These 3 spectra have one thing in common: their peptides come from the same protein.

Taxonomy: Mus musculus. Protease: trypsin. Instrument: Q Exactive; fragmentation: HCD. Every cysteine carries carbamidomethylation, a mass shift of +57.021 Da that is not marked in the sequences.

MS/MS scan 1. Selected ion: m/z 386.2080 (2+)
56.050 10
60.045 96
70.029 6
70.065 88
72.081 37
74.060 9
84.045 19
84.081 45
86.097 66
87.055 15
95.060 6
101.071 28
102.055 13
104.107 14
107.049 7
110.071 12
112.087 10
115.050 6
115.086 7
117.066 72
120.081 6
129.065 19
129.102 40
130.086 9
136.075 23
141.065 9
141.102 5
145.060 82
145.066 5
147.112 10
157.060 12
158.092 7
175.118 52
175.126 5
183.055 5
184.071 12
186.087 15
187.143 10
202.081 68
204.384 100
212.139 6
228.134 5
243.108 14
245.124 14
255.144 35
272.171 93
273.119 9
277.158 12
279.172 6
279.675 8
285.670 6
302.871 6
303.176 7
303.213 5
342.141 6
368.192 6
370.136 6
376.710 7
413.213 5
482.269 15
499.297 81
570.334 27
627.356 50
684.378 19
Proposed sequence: SGGANLPR (99%)
Annotated peaks:
m/z 60.045: a1
m/z 272.171: y2
m/z 70.065: Imm-P
m/z 145.060: b2
m/z 499.297: y4
m/z 117.066: a2
m/z 202.081: b3
m/z 86.097: Imm-L/I
m/z 175.118: y1
m/z 627.356: y6
m/z 255.144: y2-NH3
m/z 101.071: internal GA-CO
m/z 570.334: y5
m/z 684.378: y7
m/z 129.065: internal GA
m/z 482.269: y4-NH3
m/z 87.055: Imm-N
m/z 186.087: internal AN
m/z 245.124: a4
m/z 243.108: internal GAN
m/z 277.158: y5-NH3^2
m/z 184.071: b3-H2O
m/z 112.087: Imm-R-NH3
m/z 273.119: b4
m/z 158.092: y1-NH3
m/z 285.670: y5^2
m/z 115.050: internal GG
m/z 370.136: b5-NH3
m/z 228.134: internal NL

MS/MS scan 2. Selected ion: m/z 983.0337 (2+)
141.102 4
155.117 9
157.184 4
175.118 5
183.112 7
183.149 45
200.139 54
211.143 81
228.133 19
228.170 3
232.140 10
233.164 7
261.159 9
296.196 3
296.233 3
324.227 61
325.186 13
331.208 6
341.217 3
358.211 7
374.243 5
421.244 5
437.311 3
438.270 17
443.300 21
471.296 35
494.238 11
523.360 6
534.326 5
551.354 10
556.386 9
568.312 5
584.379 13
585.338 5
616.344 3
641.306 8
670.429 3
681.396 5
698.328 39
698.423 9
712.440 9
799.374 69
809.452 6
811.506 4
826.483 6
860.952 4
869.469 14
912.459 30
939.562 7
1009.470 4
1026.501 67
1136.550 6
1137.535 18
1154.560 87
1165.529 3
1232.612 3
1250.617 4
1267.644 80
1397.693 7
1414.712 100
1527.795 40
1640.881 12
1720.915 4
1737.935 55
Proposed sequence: NIPLLFLQNITGFM[Dioxidation]VGR (90%)
Annotated peaks:
m/z 1414.712: y12
m/z 1154.560: y10
m/z 211.143: internal IP
m/z 1267.644: y11
m/z 799.374: y7
m/z 1026.501: y9
m/z 324.227: internal IPL
m/z 1737.935: y15
m/z 200.139: a2
m/z 183.149: internal IP-CO
m/z 1527.795: y13
m/z 698.328: y6
m/z 471.296: internal PLLF
m/z 912.459: y8
m/z 228.133: b2
m/z 1137.535: y10-NH3
m/z 438.270: b4
m/z 869.469: y15^2
m/z 584.379: internal PLLFL
m/z 325.186: b3
m/z 1640.881: y14
m/z 494.238: y4
m/z 551.354: b5
m/z 232.140: y2
m/z 261.159: internal LF
m/z 712.440: internal PLLFLQ
m/z 698.423: b6
m/z 641.306: y5
m/z 233.164: internal LF-CO
m/z 1397.693: y12-NH3
m/z 939.562: b8
m/z 331.208: y3
m/z 523.360: a5
m/z 1136.550: y10-H2O
m/z 421.244: b4-NH3
m/z 175.118: y1
m/z 681.396: b6-NH3
m/z 374.243: internal LLF
m/z 534.326: b5-NH3
m/z 1250.617: y11-NH3
m/z 1009.470: y9-NH3
m/z 860.952: y15-NH3^2
m/z 1720.915: y15-NH3
m/z 811.506: b7
m/z 670.429: a6
m/z 437.311: internal IPLL

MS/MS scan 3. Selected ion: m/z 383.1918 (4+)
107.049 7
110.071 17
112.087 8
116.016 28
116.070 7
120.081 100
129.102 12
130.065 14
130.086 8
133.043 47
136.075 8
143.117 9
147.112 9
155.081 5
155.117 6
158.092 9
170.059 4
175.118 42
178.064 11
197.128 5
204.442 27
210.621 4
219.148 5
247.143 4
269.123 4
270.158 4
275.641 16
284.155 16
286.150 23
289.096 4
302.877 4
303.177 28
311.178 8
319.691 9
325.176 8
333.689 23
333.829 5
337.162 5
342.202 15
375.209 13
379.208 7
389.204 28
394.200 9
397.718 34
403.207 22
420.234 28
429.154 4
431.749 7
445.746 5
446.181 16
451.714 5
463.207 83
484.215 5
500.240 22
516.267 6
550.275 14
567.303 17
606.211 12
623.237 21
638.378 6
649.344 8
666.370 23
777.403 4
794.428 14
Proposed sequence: [Delta:H(2)C(2)]-KGAHFVQLCCQR (85%)
Annotated peaks:
m/z 120.081: Imm-F
m/z 463.207: y3
m/z 133.043: Imm-C(cam)
m/z 175.118: y1
m/z 397.718: b7^2
m/z 389.204: b7-NH3^2
m/z 303.177: y2
m/z 420.234: b4
m/z 286.150: y2-NH3
m/z 666.370: b6
m/z 333.689: b6^2
m/z 403.207: b4-NH3
m/z 623.237: y4
m/z 567.303: b5
m/z 110.071: Imm-H
m/z 284.155: b5^2
m/z 446.181: y3-NH3
m/z 275.641: b5-NH3^2
m/z 550.275: b5-NH3
m/z 794.428: b7
m/z 606.211: y4-NH3
m/z 158.092: y1-NH3
m/z 325.176: b6-NH3^2
m/z 649.344: b6-NH3
m/z 112.087: Imm-R-NH3
m/z 155.117: b1
m/z 638.378: a6
m/z 219.148: internal FV-CO
m/z 445.746: b8-NH3^2
m/z 289.096: internal CQ
m/z 210.621: b4^2
m/z 777.403: b7-NH3
m/z 247.143: internal FV

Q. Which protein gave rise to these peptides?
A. Methylcrotonoyl-CoA carboxylase beta chain, mitochondrial (Mccc2, Q3ULD5).

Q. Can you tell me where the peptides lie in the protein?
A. SGGANLPR (173-180), KGAHFVQLCCQR (383-394), NIPLLFLQNITGFMVGR (395-411).

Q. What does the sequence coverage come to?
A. 37 of 563 residues, which is 7%.